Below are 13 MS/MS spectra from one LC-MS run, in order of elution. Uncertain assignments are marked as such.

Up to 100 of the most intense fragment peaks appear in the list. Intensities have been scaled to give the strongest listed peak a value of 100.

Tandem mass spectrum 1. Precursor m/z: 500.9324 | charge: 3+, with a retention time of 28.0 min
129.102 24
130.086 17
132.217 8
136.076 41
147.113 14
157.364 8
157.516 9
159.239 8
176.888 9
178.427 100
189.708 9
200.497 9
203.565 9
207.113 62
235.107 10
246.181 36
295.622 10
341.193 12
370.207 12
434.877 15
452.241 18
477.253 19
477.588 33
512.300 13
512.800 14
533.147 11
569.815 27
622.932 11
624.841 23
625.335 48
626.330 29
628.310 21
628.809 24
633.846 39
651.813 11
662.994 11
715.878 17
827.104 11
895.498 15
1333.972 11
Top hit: AYQDKGVLHNEVK
Reliability: 0.99
Close rivals: n/a
Peak labels: 207.113 a2; 625.335 y11-17(2+); 136.076 imm Y; 633.846 y11(2+); 246.181 y2; 477.588 y12(3+) 13C; 626.330 y5; 569.815 y10(2+); 628.809 b11(2+) 13C; 129.102 y1-18; 624.841 y11-18(2+); 628.310 b11(2+); 477.253 y12(3+); 130.086 y1-17; 895.498 y8; 147.113 y1; 512.800 y9(2+) 13C; 512.300 y9(2+); 370.207 y6(2+); 235.107 b2

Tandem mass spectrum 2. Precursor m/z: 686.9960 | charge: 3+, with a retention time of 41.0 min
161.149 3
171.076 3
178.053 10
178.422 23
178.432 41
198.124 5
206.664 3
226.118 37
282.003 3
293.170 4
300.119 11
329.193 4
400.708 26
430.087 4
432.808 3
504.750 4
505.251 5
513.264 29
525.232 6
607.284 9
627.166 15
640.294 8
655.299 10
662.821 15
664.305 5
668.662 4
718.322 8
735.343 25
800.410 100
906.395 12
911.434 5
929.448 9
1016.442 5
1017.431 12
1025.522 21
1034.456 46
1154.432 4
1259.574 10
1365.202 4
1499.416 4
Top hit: AGPP[Oxidation]GPNGAP[Oxidation]GEPQPC[Carbamidomethyl]LTGPR
Reliability: 0.35
Close rivals: other - 0.65
Peak labels: 800.410 y7; 1034.456 b12; 226.118 b3; 513.264 y9(2+); 400.708 y7(2+); 735.343 b9; 1025.522 y9; 662.821 y12(2+); 1017.431 b12-17; 300.119 internal P[Oxidation]GE; 1259.574 b14; 607.284 b7; 718.322 b9-17; 525.232 internal P[Oxidation]GEPQ; 911.434 y8-17; 1016.442 b12-18; 664.305 b8; 505.251 y9-17(2+) 13C; 198.124 a3; 504.750 y9-17(2+); 329.193 y3; 171.076 internal P[Oxidation]G

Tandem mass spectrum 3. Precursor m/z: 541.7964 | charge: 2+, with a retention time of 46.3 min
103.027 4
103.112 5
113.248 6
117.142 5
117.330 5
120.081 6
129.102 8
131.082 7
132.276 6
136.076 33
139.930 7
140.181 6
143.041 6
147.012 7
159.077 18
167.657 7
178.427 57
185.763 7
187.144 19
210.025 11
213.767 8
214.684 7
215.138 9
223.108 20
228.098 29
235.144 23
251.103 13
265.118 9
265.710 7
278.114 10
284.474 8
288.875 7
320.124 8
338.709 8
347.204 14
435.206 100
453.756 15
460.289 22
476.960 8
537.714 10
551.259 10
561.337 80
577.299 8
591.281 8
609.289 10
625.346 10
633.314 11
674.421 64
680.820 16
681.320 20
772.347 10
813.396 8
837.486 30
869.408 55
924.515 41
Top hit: ASSYLTLTAR
Reliability: 0.99
Close rivals: n/a
Peak labels: 561.337 y5; 674.421 y6; 924.515 y8; 136.076 imm Y; 837.486 y7; 228.098 b3-18; 460.289 y4; 159.077 b2; 453.756 y8-18(2+); 347.204 y3; 131.082 a2

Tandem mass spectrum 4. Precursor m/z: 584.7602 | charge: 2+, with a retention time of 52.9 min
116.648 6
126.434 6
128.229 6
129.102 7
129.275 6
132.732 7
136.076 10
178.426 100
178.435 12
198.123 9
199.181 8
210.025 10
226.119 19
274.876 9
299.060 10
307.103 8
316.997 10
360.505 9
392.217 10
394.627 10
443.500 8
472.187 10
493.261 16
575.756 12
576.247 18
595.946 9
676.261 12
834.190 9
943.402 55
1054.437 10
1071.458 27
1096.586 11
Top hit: PQGDYDTSTGK
Reliability: 0.85
Close rivals: other - 0.15
Peak labels: 943.402 y9; 1071.458 y10; 226.119 b2; 576.247 precursor-17(2+); 493.261 y5; 575.756 precursor-18(2+); 676.261 b6; 136.076 imm Y; 1054.437 y10-17; 392.217 y4; 198.123 a2; 129.102 y1-18

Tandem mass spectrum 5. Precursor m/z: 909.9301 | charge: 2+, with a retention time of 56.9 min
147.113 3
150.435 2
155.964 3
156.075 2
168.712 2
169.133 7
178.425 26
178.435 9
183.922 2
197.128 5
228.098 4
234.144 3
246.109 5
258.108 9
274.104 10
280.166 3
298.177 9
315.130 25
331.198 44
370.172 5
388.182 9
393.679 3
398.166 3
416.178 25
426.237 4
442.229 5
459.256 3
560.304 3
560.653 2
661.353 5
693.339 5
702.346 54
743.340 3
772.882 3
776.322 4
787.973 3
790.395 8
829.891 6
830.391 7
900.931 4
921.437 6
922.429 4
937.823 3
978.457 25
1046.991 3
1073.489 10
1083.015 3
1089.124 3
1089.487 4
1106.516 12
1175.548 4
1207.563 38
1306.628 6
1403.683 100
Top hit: [Carbamyl]-VDGTPVTQGMETTQPSK
Reliability: 0.85
Close rivals: other - 0.15
Peak labels: 1403.683 y13; 702.346 y13(2+); 331.198 y3; 1207.563 y11; 978.457 y9; 416.178 b4; 315.130 b3; 1106.516 y10; 274.104 internal DGT; 388.182 a4; 298.177 internal TPV; 258.108 b2; 790.395 y7; 830.391 y16-18(2+) 13C; 169.133 internal PV-28; 829.891 y16-18(2+); 1306.628 y12; 921.437 y8; 693.339 y13-18(2+); 197.128 internal PV; 661.353 y6; 442.229 y4-17; 900.931 precursor-18(2+); 426.237 internal PVTQ; 1089.487 y10-17; 398.166 b4-18; 280.166 internal TPV-18; 560.304 y5; 147.113 y1; 459.256 y4; 234.144 y2

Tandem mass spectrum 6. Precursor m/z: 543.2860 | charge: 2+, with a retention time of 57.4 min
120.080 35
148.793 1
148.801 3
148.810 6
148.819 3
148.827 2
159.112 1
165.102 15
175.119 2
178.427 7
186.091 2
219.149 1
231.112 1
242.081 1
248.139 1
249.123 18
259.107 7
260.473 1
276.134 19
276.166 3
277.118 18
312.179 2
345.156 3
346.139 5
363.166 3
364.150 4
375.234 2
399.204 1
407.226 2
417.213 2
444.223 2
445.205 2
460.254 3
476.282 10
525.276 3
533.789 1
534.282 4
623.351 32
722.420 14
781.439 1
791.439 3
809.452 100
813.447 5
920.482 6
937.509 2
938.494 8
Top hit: FQ[Deamidated]SVFTVTR
Reliability: 0.90
Close rivals: FQSVFTVTR picked at isotope +1 - 0.05
Peak labels for the leading candidate: 809.452 y7; 120.080 imm F; 623.351 y5; 249.123 a2; 277.118 b2; 722.420 y6; 476.282 y4; 938.494 y8; 259.107 b2-18; 920.482 y8-18; 346.139 b3-18; 364.150 b3; 534.282 precursor-18(2+); 791.439 y7-18; 276.166 y2; 375.234 y3; 312.179 y5(2+); 445.205 b4-18; 175.119 y1

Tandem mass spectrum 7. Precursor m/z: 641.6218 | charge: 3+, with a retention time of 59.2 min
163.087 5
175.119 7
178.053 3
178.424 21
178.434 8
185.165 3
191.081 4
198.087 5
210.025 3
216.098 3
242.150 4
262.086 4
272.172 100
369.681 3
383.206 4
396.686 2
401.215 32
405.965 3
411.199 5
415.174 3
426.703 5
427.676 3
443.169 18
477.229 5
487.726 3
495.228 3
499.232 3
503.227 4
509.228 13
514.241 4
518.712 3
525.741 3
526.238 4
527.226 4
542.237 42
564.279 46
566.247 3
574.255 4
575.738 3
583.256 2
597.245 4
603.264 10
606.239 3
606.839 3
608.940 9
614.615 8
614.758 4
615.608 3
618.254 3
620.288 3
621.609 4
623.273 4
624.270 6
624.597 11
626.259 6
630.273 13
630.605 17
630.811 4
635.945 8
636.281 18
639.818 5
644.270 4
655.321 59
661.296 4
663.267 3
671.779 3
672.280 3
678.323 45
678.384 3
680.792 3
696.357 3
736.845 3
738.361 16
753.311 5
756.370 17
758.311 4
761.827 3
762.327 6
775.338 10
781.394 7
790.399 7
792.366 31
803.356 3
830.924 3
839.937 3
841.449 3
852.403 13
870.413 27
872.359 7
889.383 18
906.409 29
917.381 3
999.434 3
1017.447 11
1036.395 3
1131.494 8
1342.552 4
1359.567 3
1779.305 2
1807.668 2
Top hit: [Carbamyl]-FDHVITNM[Oxidation]NNNYEPR
Reliability: 0.90
Close rivals: n/a
Peak labels: 272.172 y2; 655.321 b5; 564.279 y4; 678.323 y5; 542.237 b4; 401.215 y3; 792.366 y6; 906.409 y7; 870.413 b7; 889.383 y7-17; 443.169 b3; 756.370 b6; 738.361 b6-18; 852.403 b7-18; 509.228 b8(2+); 1017.447 b8; 775.338 y6-17; 1131.494 b9; 635.945 precursor-17(3+); 175.119 y1; 762.327 b12(2+) 13C; 626.259 y10-17(2+); 163.087 a1; 426.703 b7-18(2+); 753.311 b12-17(2+); 198.087 internal TN-18; 623.273 b10(2+); 262.086 internal NM[Oxidation]; 383.206 y3-18; 527.226 y8(2+); 614.758 b10-17(2+); 661.296 y5-17; 514.241 a4; 191.081 b1; 1342.552 b11-17; 415.174 a3; 761.827 b12(2+); 216.098 internal TN; 620.288 precursor-64(3+); 672.280 b11-17(2+) 13C; 1359.567 b11; 518.712 y8-17(2+); 671.779 b11-17(2+); 495.228 y8-64(2+); 575.738 y9-17(2+); 999.434 b8-18; 566.247 b9(2+); 369.681 b6-18(2+); 396.686 y6(2+)

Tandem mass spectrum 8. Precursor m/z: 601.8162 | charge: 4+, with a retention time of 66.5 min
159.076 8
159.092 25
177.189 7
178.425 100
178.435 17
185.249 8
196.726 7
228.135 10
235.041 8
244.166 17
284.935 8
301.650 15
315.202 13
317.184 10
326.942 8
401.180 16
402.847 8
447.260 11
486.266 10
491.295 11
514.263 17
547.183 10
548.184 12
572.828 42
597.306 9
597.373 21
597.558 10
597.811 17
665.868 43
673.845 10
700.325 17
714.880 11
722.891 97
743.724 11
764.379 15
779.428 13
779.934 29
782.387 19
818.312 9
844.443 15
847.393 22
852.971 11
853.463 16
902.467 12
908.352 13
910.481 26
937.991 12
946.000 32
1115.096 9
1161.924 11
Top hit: ASQSIN[Deamidated]TWLAWYQQKPGKAPK picked at isotope +1
Reliability: 0.75
Close rivals: ASQ[Deamidated]SINTWLAWYQQKPGKAPK picked at isotope +1 - 0.10; other - 0.15
Peak labels for the leading candidate: 665.868 y11(2+); 572.828 y10(2+); 159.092 imm W; 597.373 y6; 597.811 precursor-17(4+) 13C2; 244.166 y2; 315.202 y3; 491.295 y9(2+); 597.558 precursor-17(4+) 13C; 597.306 precursor-17(4+); 159.076 b2

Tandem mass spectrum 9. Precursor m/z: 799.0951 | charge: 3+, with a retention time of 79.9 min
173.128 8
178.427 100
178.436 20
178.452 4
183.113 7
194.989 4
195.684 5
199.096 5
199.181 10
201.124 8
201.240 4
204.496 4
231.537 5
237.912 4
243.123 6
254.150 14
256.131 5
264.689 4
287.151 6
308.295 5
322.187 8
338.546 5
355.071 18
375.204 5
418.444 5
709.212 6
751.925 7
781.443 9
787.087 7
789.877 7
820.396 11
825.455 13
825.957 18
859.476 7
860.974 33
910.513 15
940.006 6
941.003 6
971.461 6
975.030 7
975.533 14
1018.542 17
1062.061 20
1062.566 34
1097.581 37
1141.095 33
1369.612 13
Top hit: ISASSEVAFLSIQIKGPTQDFR picked at isotope +1
Reliability: 0.99
Close rivals: n/a
Peak labels: 1097.581 y20(2+); 1062.566 y19(2+) 13C; 860.974 y15(2+); 1141.095 y21(2+); 1062.061 y19(2+); 825.957 y14(2+) 13C; 1018.542 y18(2+); 910.513 y16(2+); 254.150 b3-18; 975.533 y17(2+) 13C; 825.455 y14(2+); 820.396 y7; 173.128 a2; 201.124 b2; 322.187 y2; 975.030 y17(2+); 183.113 b2-18; 751.925 y13(2+); 256.131 internal GPT

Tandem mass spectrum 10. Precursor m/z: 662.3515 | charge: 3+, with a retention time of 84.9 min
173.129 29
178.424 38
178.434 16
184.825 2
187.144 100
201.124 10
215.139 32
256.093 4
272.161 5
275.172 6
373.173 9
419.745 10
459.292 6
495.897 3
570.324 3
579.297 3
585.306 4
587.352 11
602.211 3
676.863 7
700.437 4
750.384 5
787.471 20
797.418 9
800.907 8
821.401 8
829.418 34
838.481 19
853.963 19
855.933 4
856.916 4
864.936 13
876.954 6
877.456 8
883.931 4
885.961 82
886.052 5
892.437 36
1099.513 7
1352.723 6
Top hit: TILGTM[Oxidation]PAFEVSLQALQK and a sodium ion in place of a proton (+21.982 Da), position not fixed by the fragments
Reliability: 0.90
Close rivals: n/a
Peak labels: 187.144 a2; 885.961 y16(2+); 829.418 y15(2+); 215.139 b2; 173.129 internal SL-28; 787.471 y7; 853.963 y16-64(2+); 587.352 y5; 201.124 internal SL; 797.418 y15-64(2+); 877.456 y16-17(2+); 800.907 y14(2+); 1099.513 b10; 676.863 y12(2+); 459.292 y4; 1352.723 y12; 275.172 y2; 876.954 y16-18(2+); 272.161 internal LGT; 750.384 y13(2+); 700.437 y6; 570.324 y5-17

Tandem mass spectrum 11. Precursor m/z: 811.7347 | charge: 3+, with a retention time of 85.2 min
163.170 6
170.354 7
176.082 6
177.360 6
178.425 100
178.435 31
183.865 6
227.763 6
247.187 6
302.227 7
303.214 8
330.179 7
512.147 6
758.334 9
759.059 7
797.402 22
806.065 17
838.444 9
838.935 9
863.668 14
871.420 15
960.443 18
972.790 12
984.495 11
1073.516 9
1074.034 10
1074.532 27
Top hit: [Carbamyl]-DKDQEVLLQTFLDDASPGDKR
Reliability: 0.35
Close rivals: other - 0.65
Peak labels: 960.443 y9; 806.065 precursor-17(3+); 871.420 b7; 984.495 b8; 1074.034 y19(2+); 838.444 y15(2+); 758.334 b6; 1073.516 y10; 303.214 y2; 759.059 y20(3+); 330.179 y6(2+)

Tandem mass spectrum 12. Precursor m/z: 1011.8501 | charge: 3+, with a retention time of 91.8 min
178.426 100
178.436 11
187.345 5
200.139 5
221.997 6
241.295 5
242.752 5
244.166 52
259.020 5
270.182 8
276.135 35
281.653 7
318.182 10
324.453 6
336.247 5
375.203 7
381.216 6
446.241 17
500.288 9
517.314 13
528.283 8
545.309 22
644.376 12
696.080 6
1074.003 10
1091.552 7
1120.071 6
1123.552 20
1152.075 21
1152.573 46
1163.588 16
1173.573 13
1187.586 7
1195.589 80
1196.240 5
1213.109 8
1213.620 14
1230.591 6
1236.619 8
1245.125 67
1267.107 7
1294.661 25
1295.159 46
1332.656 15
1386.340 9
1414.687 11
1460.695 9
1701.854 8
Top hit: GLFQVVSGGM[Oxidation]VLQLQQGDQVW[Dioxidation]VEKDPK
Reliability: 0.35
Close rivals: other - 0.65
Peak labels: 1195.589 y21(2+); 1245.125 y22(2+); 244.166 y2; 1295.159 y23(2+) 13C; 1152.573 y20(2+) 13C; 276.135 internal FQ; 1294.661 y23(2+); 545.309 b5; 1152.075 y20(2+); 1123.552 y19(2+); 446.241 b4; 1163.588 y21-64(2+); 1332.656 y11; 517.314 a5; 644.376 b6; 318.182 b3; 1460.695 y12; 1701.854 y14; 528.283 b5-17; 1236.619 y22-17(2+); 375.203 internal FQV; 1091.552 b11; 1120.071 y20-64(2+)

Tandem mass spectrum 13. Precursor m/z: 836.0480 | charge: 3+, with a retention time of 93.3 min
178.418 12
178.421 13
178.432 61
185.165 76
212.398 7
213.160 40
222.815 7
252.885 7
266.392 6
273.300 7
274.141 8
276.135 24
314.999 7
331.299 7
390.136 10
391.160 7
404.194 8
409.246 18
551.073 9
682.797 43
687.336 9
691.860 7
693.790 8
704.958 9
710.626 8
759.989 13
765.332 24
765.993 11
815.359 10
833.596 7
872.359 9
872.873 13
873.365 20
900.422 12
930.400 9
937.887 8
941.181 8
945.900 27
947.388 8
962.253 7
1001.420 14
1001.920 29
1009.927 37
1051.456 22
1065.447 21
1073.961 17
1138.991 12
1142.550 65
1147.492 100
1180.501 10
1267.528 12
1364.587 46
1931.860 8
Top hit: LVFQQFDLEPSEGC[Carbamidomethyl]FYDYVK plus a sodium ion in place of a proton (+21.982 Da), site not determined
Reliability: 0.90
Close rivals: n/a
Peak labels: 1147.492 y18(2+); 185.165 a2; 1142.550 b9; 1364.587 y11; 682.797 y11(2+); 213.160 b2; 1009.927 y16(2+); 1001.920 y16-17(2+) 13C; 945.900 y15(2+); 276.135 internal FQ; 765.332 y18(3+); 1051.456 y8; 1065.447 y17-17(2+); 409.246 y3; 1073.961 y17(2+); 1001.420 y16-17(2+); 1267.528 y10; 900.422 b7; 1180.501 y9; 687.336 y5; 872.359 y14(2+); 404.194 internal FQQ

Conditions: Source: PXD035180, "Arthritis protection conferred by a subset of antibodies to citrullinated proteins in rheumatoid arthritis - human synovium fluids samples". This sample is of Homo sapiens origin. Synovial fluid from rheumatoid arthritis patients was subjected to immunoprecipitation with monoclonal anti-citrullinated protein antibodies (E4, L2, and the non-citrulline-binding mutant E4m) to identify captured proteins. Experimental condition: material: synovial fluid, immunoprecipitated; clinical group: rheumatoid arthritis. Peptides were produced with trypsin as the protease. Run on Orbitrap Fusion Lumos, fragmented with HCD.